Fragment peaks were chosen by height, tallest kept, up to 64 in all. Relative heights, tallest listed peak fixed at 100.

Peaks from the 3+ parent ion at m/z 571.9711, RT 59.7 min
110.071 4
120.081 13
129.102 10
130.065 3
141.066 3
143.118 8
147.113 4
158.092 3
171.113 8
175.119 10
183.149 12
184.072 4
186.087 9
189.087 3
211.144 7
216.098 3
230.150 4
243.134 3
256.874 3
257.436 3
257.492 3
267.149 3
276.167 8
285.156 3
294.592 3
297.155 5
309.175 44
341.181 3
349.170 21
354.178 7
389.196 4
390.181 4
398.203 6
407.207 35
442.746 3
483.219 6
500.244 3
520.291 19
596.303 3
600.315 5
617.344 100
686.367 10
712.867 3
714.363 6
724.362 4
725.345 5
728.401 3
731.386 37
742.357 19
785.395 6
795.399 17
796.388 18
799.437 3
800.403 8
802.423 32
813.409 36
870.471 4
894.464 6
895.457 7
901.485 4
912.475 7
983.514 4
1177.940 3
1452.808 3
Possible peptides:
* QK(+114.04)ELEAVANPIMTR - 0.99
Modifications: a diglycine remnant of ubiquitin on K2
Calculated mass: 1712.8880 Da
Precursor error: +2.0 ppm
Share of listed intensity explained: 76%
Bond coverage: 9 of 13
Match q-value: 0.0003
Protein match: Transcriptional coregulator SSA1 (A0A0F7SQV1)
Residues: 596-609
Neutral mass: 1712.891 Da
Order taken from the database: Q1-E3, L4-A6
Peak identities:
143.118 AV-CO internal
158.092 y1-NH3+
171.113 AV internal
175.119 y1+
183.149 PI-CO internal
186.087 AN internal
211.144 PI internal
243.134 EL internal
276.167 y2+
285.156 VAN internal
309.175 y5++
354.178 b2-NH3+
389.196 y3-H2O+
390.181 y3-NH3+
398.203 b6-H2O++
407.207 y3+
483.219 b3-NH3+
500.244 b3+
520.291 y4+
596.303 b4-NH3+
600.315 y5-NH3+
617.344 y5+
714.363 y6-NH3+
724.362 b5-H2O+
725.345 b5-NH3+
731.386 y6+
785.395 y7-NH3+
795.399 b6-H2O+
796.388 b6-NH3+
802.423 y7+
813.409 b6+
894.464 b7-H2O+
895.457 b7-NH3+
901.485 y8+
912.475 b7+
983.514 b8+

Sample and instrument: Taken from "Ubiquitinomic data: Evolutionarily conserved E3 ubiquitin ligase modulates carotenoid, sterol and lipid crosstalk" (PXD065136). Sample source (organism): Phaffia rhodozyma. The study asks how the E3 ubiquitin ligase PTR1 regulates carotenoid, sterol and lipid metabolism in the astaxanthin-producing yeast Xanthophyllomyces dendrorhous. Ubiquitinated peptides from wild-type strain CBS 6938 cells were compared with those from a PTR1-disrupted mutant. Sample details: strain: CBS 6938; material: cells; time: 12 h culture; extract: K-ε-GG ubiquitin remnant peptide enrichment. For digestion, trypsin was used. Run on Q Exactive HF-X, fragmented with HCD.